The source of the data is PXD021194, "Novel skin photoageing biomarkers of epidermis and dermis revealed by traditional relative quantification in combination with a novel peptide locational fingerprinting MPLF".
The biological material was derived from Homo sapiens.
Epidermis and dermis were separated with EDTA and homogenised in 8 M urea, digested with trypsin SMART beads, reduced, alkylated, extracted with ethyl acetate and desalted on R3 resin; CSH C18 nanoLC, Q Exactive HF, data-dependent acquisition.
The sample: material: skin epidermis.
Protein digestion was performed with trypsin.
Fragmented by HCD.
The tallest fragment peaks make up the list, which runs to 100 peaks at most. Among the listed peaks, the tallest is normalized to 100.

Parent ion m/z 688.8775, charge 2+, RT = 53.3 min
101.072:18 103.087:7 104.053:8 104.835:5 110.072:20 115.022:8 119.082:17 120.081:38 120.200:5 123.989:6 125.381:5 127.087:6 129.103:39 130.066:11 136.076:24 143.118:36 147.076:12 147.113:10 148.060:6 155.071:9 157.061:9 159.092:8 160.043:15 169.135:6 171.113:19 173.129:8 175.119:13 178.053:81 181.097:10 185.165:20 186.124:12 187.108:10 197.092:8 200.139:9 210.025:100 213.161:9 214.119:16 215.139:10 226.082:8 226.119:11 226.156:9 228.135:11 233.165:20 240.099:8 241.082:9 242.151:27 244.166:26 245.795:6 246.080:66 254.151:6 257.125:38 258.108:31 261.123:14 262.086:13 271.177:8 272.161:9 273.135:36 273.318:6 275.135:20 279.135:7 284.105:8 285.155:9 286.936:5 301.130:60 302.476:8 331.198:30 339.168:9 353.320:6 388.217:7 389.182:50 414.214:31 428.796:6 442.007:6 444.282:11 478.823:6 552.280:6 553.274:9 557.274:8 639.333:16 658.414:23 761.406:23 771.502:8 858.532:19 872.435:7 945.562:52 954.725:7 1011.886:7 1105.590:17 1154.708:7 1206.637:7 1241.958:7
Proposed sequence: GLTC[Carbamidomethyl]SSITILSPK
ID confidence: secure, 99%
Mods: carbamidomethylation on C4 | Mass error: +1.7 ppm | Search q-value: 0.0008 | Species: Homo sapiens | Residues whose order the peaks leave open: G1-L2, T8-I9
Fragment ions: 945.562 (y9); 129.103 (y1-H2O); 143.118 (a2); 331.198 (y3); 244.166 (y2); 658.414 (y6); 171.113 (b2); 858.532 (y8); 1105.590 (y10); 444.282 (y4); 147.113 (y1); 226.156 (y2-H2O); 272.161 (b3); 771.502 (y7); 1206.637 (y11); 254.151 (b3-H2O)